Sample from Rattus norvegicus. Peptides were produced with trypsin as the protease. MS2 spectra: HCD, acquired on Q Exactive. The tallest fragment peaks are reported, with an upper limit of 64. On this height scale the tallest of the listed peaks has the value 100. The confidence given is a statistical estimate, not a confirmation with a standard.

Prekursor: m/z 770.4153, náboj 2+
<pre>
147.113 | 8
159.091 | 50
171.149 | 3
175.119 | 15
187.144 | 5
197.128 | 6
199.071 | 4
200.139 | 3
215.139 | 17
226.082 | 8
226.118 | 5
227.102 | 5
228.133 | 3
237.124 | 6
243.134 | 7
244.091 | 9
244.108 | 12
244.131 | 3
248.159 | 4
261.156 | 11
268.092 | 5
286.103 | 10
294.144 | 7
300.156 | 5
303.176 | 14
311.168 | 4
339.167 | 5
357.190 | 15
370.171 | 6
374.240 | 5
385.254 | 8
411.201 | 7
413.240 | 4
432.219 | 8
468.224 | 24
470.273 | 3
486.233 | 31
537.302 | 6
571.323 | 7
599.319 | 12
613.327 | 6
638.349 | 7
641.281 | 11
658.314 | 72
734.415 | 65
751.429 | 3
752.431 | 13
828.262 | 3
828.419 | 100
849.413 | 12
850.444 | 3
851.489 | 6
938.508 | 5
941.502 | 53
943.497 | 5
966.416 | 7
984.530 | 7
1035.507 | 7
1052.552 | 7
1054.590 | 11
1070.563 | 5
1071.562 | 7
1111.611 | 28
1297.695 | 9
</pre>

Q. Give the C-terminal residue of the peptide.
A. The residue is arginine (R).

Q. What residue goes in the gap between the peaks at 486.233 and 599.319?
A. The peaks are 113.086 apart, matching leucine or isoleucine (L/I) with residue mass 113.084.

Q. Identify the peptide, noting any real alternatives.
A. EIWGLIGIPEEQR
ID confidence: 99%

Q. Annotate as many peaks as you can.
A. 828.419 [y7], 658.314 [y5], 941.502 [y8], 159.091 [Imm-W], 486.233 [b4], 1111.611 [y10], 468.224 [b4-H2O], 215.139 [a2], 357.190 [int(IWG)], 175.119 [y1], 303.176 [y2], 244.108 [int(WG)], 599.319 [b5], 1054.590 [y9], 641.281 [y5-NH3], 1297.695 [y11], 432.219 [y3], 571.323 [a5], 411.201 [b3-H2O], 243.134 [b2], 227.102 [int(PE)], 470.273 [int(IWGL)]

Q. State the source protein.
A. Protein regulator of cytokinesis 1 (Prc1, A0A8I6APJ5), residues 24 to 36.

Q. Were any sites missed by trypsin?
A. Zero.

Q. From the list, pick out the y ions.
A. y1, y2, y3, y5, y7, y8, y9, y10 and y11.